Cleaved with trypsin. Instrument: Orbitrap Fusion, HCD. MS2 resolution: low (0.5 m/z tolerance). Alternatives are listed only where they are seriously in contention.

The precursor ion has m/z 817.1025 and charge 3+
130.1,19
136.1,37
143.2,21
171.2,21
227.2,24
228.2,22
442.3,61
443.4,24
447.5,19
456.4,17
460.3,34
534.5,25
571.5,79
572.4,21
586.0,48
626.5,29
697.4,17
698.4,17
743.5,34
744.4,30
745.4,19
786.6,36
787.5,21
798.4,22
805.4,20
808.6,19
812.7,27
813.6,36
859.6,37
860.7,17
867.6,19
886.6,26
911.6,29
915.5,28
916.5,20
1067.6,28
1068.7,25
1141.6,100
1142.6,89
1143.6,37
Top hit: (fo)-EQSKPVTIVGLQPEEGSSIPGIR - 20%; or EQS(fo)KPVTIVGLQPEEGSSIPGIR - 15%
Positional isomers that this scan does not fully resolve.
Fragment assignments for the first candidate:
1141.6: y11
1142.6: y11 13C
571.5: y11^2+
442.3: y4
786.6: y8
626.5: y12-18^2+
911.6: b8
1067.6: b10
915.5: y9
534.5: b10^2+
443.4: y4 13C
798.4: b7
787.5: y8 13C
916.5: y9 13C
130.1: a1
697.4: b6
456.4: b8^2+